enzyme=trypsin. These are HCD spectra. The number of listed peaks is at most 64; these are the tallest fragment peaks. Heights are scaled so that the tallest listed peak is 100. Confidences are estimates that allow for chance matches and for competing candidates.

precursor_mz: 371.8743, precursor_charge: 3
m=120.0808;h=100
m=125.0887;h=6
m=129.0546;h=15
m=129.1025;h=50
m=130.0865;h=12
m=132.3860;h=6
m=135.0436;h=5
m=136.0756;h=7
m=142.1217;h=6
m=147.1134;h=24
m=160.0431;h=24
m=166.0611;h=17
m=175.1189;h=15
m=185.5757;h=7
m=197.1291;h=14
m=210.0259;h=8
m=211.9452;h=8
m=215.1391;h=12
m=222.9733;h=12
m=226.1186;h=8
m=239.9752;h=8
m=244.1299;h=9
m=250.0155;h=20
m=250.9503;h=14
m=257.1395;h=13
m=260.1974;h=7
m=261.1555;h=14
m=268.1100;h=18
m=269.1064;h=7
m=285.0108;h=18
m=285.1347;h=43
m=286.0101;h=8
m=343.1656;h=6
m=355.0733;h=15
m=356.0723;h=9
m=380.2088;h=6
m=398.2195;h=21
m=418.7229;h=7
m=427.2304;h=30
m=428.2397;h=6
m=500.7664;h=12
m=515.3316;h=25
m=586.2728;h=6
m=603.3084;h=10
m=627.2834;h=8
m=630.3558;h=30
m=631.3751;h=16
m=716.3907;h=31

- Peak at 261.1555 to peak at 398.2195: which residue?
  The gap is 137.0640, which matches histidine (H), residue mass 137.0589.

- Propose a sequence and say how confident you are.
  * IFHIDNLNK - 99%

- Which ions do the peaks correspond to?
  imm(F) (120.0808), y1-H2O (129.1025), y1-NH3 (130.0865), y1 (147.1134), y2-NH3 (244.1299), b2 (261.1555), b3-H2O (380.2088), b3 (398.2195), b7-NH3^2+ (418.7229), b7^2+ (427.2304), y8^2+ (500.7664), y5-NH3 (586.2728), y5 (603.3084), y6 (716.3907)

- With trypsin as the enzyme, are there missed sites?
  There are none.